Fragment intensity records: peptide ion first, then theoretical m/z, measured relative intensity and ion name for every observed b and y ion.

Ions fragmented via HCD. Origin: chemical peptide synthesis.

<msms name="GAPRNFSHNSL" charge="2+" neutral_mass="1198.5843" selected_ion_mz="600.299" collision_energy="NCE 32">
<masses>110.071 129.066 219.134 333.177 434.215 470.236 491.236 496.263 534.752 536.270 643.331 730.363 867.422 1071.533</masses>
<heights>24 8 13 8 54 10 100 8 86 19 15 45 52 6</heights>
<assignment>"immonium H" "b2" "y2" "y3" "b8++" "y4" "b9++" "b5" "b10++" "y9++" "b6" "b7" "b8" "y9"</assignment>
</msms>

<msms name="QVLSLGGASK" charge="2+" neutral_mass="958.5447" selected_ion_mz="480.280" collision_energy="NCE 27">
<masses>147.113 228.134 234.145 266.658 305.182 310.174 341.218 362.203 366.716 419.225 428.250 532.309 619.341 732.425 813.446 831.493</masses>
<heights>5 22 10 1 3 3 5 7 11 63 1 39 94 100 2 6</heights>
<assignment>"y1" "b2" "y2" "y6++" "y3" "y7++" "b3" "y4" "y8++" "y5" "b4" "y6" "y7" "y8" "b9" "y9"</assignment>
</msms>

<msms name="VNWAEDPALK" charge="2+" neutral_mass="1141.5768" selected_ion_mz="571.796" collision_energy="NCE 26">
<masses>147.113 214.119 400.198 428.287 465.240 522.261 543.314 672.356 743.393 929.473 1043.516</masses>
<heights>14 92 22 47 26 18 28 66 97 100 9</heights>
<assignment>"y1" "b2" "b3" "y4" "y8++" "y9++" "y5" "y6" "y7" "y8" "y9"</assignment>
</msms>

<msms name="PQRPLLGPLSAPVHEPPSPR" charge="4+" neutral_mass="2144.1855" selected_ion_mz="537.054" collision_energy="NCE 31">
<masses>175.119 226.119 272.172 277.158 296.682 353.224 381.735 410.209 430.261 456.257 461.917 486.803 488.621 508.270 530.319 531.635 543.788 553.309 565.838 587.304 592.357 643.846 663.898 682.352 683.385 692.373 705.441 720.883 762.462 796.949 819.411 1015.532 1130.668</masses>
<heights>9 5 6 30 14 13 17 21 12 14 26 11 14 25 6 29 7 100 6 44 11 30 9 19 25 21 19 23 28 8 8 7 5</heights>
<assignment>"y1" "b2" "y2" "y5++" "b5++" "b6++" "b7++" "y7++" "b8++" "y4" "y13+++" "b9++" "b14+++" "y9++" "b10++" "b15+++" "y10++" "y5" "b11++" "y11++" "b5" "y12++" "b13++" "y6" "y19+++" "y13++" "b6" "y14++" "b7" "b15++" "y7" "y9" "b11"</assignment>
</msms>

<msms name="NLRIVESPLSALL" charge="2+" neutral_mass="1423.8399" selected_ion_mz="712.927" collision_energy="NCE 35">
<masses>132.102 228.134 245.186 316.223 363.219 384.235 406.735 455.261 497.319 511.803 555.319 590.838 596.388 613.392 725.430 812.462 909.515 1022.599 1109.631 1180.668 1293.753</masses>
<heights>4 4 22 1 2 7 10 17 5 5 7 1 14 1 38 100 1 11 12 33 1</heights>
<assignment>"y1" "b2" "y2" "y3" "b6++" "b3" "b7++" "b8++" "b4" "b9++" "b10++" "b11++" "b5" "y6" "b6" "b7" "b8" "b9" "b10" "b11" "b12"</assignment>
</msms>